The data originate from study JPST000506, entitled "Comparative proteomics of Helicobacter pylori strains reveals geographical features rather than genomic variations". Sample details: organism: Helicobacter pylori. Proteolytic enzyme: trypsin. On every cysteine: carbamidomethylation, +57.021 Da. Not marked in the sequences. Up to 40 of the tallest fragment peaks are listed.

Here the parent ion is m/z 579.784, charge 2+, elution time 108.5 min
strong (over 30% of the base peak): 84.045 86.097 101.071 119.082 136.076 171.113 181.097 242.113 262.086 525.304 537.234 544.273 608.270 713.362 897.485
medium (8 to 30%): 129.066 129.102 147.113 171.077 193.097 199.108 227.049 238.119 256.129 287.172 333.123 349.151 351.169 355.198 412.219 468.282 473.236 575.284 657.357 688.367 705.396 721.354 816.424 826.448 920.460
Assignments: 147.113 y1 +K | 713.362 y6 | 826.448 y7 +L | 897.485 y8 +A | 262.086 b2 +TC | 333.123 b3 +A | 129.102 y1-H2O | 349.151 int. NAY | 86.097 L/I immonium | 136.076 Y immonium
Top hit: TCALFNAYAK (prob. 0.90)
Modifications: only the fixed ones; Molecular formula: C52H79N13O15S; Backbone bonds with an ion: 4 of 9; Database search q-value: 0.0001; Measured neutral mass: 1157.553 Da
Apparently also in the isolation window: IPSAVGYQPTLAGEM[+15.9949]GK/3 at m/z 578.96, with 351.169 y3 | 468.282 b5 | 525.304 b6 | 537.234 y5 | 608.270 y6 | 688.367 b7 | 721.354 y7 | 816.424 b8